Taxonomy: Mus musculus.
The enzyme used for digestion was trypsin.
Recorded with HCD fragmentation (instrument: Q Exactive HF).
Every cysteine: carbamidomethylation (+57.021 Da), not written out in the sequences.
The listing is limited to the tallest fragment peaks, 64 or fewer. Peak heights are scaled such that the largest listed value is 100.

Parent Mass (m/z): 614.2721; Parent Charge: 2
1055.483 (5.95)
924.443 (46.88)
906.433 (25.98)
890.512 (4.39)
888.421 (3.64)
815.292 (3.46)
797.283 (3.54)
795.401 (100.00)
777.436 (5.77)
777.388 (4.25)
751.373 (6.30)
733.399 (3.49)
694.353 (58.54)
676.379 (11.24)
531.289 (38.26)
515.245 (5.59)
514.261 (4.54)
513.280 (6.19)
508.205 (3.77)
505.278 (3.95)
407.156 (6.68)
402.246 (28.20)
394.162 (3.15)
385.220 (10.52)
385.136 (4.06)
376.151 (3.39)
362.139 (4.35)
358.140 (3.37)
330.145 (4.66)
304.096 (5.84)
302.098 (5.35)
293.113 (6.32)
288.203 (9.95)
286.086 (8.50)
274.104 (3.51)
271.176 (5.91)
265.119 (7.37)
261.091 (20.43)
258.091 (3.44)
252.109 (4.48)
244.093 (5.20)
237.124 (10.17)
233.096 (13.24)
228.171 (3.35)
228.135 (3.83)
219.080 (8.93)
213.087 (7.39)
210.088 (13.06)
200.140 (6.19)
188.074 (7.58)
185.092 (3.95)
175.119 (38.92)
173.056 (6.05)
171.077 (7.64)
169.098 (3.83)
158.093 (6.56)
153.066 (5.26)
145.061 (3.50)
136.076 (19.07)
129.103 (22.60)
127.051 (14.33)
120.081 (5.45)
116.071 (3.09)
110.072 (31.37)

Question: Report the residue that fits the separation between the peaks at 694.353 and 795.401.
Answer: The observed gap, 101.048, agrees with the residue mass of threonine (T), 101.048.

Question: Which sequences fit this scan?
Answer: GDMETYENIR 99%

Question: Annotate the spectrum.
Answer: y6 at 795.401; y5 at 694.353; y7 at 924.443; y1 at 175.119; y4 at 531.289; y3 at 402.246; y7-H2O at 906.433; internal ME at 261.091; immonium Y at 136.076; internal ME-CO at 233.096; y3-NH3 at 385.220; internal TY-CO at 237.124; y2 at 288.203; b3-H2O at 286.086; internal TY at 265.119; internal YEN at 407.156; y1-NH3 at 158.093; internal YE at 293.113; internal NI-CO at 200.140; y4-H2O at 513.280; b2 at 173.056; y8 at 1055.483; y2-NH3 at 271.176; b3 at 304.096; internal EN at 244.093; y4-NH3 at 514.261; internal MET at 362.139; y6-H2O at 777.388; internal NI at 228.135; internal TYEN at 508.205; a2 at 145.061; internal ETY-H2O at 376.151; internal ETY at 394.162

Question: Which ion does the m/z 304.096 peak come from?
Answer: Ion: b3. m/z: 304.096. Corresponds to the first 3 residues (GDM), charge 1+.